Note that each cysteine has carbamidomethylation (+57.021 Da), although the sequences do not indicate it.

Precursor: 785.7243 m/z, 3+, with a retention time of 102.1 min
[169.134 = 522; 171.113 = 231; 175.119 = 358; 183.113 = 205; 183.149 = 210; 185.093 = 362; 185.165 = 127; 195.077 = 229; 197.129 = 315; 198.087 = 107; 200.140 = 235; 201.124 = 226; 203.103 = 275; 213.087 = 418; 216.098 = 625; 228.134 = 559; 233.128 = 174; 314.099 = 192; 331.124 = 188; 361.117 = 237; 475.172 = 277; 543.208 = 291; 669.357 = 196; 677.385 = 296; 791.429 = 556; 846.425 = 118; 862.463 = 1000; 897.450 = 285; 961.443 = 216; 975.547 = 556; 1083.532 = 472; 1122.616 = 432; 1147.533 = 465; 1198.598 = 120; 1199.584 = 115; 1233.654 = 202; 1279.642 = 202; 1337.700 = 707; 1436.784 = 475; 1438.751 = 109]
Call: ETTNDMNIVSQFLANSSDLKK (very likely, 90%)
PTMs: none | Theoretical neutral mass: 2354.1424 Da | Error: +3.7 ppm | Share of listed intensity explained: 57% | Bond coverage: 7 of 20 | From protein: ATP synthase CF1 delta subunit (atpD, G9FIC3) | Location: 28-48 | Taxon: Phaeocystis antarctica
Peak assignments:
internal TN-H2O	198.087
internal NI-CO	200.140
a2+	203.103
b2-H2O+	213.087
internal TN	216.098
internal NI	228.134
internal TND	331.124
internal NDM	361.117
b5-H2O+	543.208
y12++	669.357
y6+	677.385
y7+	791.429
y8+	862.463
y9+	975.547
y10+	1122.616
y11-NH3+	1233.654
y12+	1337.700
y13+	1436.784

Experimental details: The sample was sourced from Phaeocystis antarctica. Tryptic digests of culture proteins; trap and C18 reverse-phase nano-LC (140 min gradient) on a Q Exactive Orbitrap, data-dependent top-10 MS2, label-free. For digestion, trypsin was used. Which instrument? Q Exactive.